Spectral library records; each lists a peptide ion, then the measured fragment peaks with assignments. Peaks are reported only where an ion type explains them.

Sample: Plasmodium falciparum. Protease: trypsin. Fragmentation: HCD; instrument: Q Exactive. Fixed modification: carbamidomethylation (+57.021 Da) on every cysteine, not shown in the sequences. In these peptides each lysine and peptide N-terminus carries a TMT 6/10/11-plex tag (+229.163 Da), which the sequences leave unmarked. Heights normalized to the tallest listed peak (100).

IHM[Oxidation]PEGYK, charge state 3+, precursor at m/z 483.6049
110.0716 66 imm H
136.0758 17 imm Y
199.1079 26 int. PE-CO
227.1027 13 int. PE
230.1704 96 whole tag
240.6604 50 b2 2+
284.1241 8 int. PEG
314.1780 15 b3 2+
315.2595 39 a1
343.2544 82 b1
376.2759 48 y1
452.3195 21 a2
462.2707 4 parent-CH4SO 3+
462.6058 5 parent-CH4SO 3+ isotope
480.3134 100 b2
539.3395 14 y2
563.3505 15 b3-CH4SO
596.3608 52 y3
627.3480 6 b3
707.3929 13 y4-H2O
725.4035 19 y4
822.4564 13 y5
Posterior probability: 99%

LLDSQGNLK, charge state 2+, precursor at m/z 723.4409
216.0981 2 int. SQ
229.1183 2 int. LD
230.1703 100 whole tag
315.2593 22 a1
343.2542 33 b1
376.2756 26 y1
428.3437 3 a2
456.3382 12 b2
489.3596 10 y2
571.3654 35 b3
586.3769 1 y3-NH3
603.4027 5 y3
630.4020 2 a4
658.3972 6 b4
660.4242 12 y4
714.9262 2 parent-NH3 2+
758.4613 4 a5
768.4454 2 b5-H2O
771.4570 2 y5-NH3
786.4559 6 b5
788.4836 3 y5
843.4764 4 b6
858.4902 1 y6-NH3
875.5146 16 y6
929.5253 3 a7
957.5203 10 b7
990.5417 6 y7
1042.6111 2 a8
1070.6050 3 b8
1103.6263 6 y8
Posterior probability: 99%

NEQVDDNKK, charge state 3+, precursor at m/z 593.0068
230.1704 100 whole tag
316.2183 6 a1
344.2133 14 b1
376.2757 22 y1
424.2921 30 y3 2+
445.2610 10 a2
473.2561 17 b2
481.8057 16 y4 2+
539.3183 3 y5 2+
573.3207 4 a3
601.3151 17 b3
700.3833 4 b4
717.4043 3 y8 2+
815.4097 13 b5
930.4383 10 b6
1077.6287 4 y5
Posterior probability: 99%

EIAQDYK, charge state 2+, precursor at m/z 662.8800
136.0758 7 imm Y
230.1704 100 whole tag
331.2178 9 a1
359.2127 23 b1
376.2757 19 y1
444.3021 4 a2
472.2971 9 b2
539.3391 15 y2
543.3344 6 b3
654.3657 5 y3
671.3925 2 b4
782.4246 2 y4
786.4200 9 b5
853.4622 3 y5
Posterior probability: 99%